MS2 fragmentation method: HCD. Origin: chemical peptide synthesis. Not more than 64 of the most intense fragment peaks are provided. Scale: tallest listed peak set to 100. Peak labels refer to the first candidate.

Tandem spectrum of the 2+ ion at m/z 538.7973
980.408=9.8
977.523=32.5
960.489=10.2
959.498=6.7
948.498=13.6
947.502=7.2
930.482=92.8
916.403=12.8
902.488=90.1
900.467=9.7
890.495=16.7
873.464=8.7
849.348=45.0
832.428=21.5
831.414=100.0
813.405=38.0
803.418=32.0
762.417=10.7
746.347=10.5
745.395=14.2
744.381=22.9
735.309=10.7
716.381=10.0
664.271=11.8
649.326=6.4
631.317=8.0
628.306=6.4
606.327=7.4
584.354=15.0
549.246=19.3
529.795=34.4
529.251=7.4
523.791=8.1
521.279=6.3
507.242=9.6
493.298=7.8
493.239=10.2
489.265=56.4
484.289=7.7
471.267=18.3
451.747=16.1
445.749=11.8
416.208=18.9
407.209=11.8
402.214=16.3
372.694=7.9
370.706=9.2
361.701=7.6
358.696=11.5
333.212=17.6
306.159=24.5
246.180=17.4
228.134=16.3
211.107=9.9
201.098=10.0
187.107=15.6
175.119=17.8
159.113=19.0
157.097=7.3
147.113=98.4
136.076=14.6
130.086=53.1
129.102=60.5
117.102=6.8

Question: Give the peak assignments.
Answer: y1-H2O 129.102 | y1-NH3 130.086 | y1 147.113 | a2 159.113 | b2 187.107 | y2 246.180 | y3 333.212 | b6^2+ 372.694 | b7-H2O^2+ 407.209 | b7^2+ 416.208 | y7^2+ 445.749 | b4 471.267 | y8^2+ 489.265 | y4 493.239 | precursor-H2O^2+ 529.795 | b5 584.354 | y5 606.327 | b6 744.381 | y6-NH3 745.395 | y6 762.417 | a7 803.418 | b7-H2O 813.405 | b7 831.414 | y7-NH3 873.464 | y7 890.495 | a8 902.488 | b8 930.482 | y8-H2O 959.498 | y8-NH3 960.489 | y8 977.523

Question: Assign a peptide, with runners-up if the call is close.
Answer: VSQRIC(+57.02)SVK (99%)

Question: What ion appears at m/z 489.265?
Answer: mz=489.265; ion=y8^2+; description=the last 8 residues (SQRICSVK), charge 2+

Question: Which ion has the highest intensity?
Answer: The annotation at m/z 831.414 is b7, which stands for the first 7 residues (VSQRICS), charge 1+.

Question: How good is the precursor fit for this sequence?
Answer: Since the calculated m/z is 538.7977, the error works out to -0.7 ppm.